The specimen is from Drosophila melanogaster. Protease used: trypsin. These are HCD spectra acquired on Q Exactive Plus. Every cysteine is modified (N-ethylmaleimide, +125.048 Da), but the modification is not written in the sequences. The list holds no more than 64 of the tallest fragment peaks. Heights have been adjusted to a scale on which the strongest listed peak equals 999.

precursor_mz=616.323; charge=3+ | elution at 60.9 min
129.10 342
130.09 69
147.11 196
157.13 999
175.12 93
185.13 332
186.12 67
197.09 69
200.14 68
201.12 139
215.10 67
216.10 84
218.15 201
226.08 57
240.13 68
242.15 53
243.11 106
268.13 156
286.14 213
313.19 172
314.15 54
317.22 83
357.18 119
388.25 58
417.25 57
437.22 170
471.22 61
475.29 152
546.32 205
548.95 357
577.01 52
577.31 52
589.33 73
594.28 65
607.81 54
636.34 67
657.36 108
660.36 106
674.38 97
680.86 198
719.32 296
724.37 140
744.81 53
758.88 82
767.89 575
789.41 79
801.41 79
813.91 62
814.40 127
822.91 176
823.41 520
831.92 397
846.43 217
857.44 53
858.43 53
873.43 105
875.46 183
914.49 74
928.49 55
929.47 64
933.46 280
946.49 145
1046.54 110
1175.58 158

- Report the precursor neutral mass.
  Neutral mass = 3 × (m/z − 1.00728) = 1845.947 Da.

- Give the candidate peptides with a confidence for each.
  AIQSSGKELSGDQASAVAK (prob. 99%)

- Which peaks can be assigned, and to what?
  147.11 y1 +K | 218.15 y2 +A | 317.22 y3 +V | 388.25 y4 +A | 475.29 y5 +S | 546.32 y6 +A | 674.38 y7 +Q | 789.41 y8 +D | 846.43 y9 +G | 933.46 y10 +S | 1046.54 y11 +L | 1175.58 y12 +E | 680.86 y14^2+ +GK | 724.37 y15^2+ +S | 767.89 y16^2+ +S | 831.92 y17^2+ +Q | 185.13 b2 +AI | 313.19 b3 +Q | 801.41 b8 | 914.49 b9 +L | 129.10 y1-H2O | 130.09 y1-NH3 | 200.14 y2-H2O | 201.12 y2-NH3 | 657.36 y7-NH3 | 758.88 y16-H2O^2+ | 822.91 y17-H2O^2+ | 823.41 y17-NH3^2+ | 157.13 a2 | 186.12 GK internal | 216.10 QS internal | 242.15 IQ internal

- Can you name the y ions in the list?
  y1, y2, y3, y4, y5, y6, y7, y8, y9, y10, y11, y12, y14, y15, y16 and y17.

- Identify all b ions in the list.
  b2, b3, b8 and b9.

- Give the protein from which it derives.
  Caprin homolog (Capr, Q9I7D3), residues 135 to 153.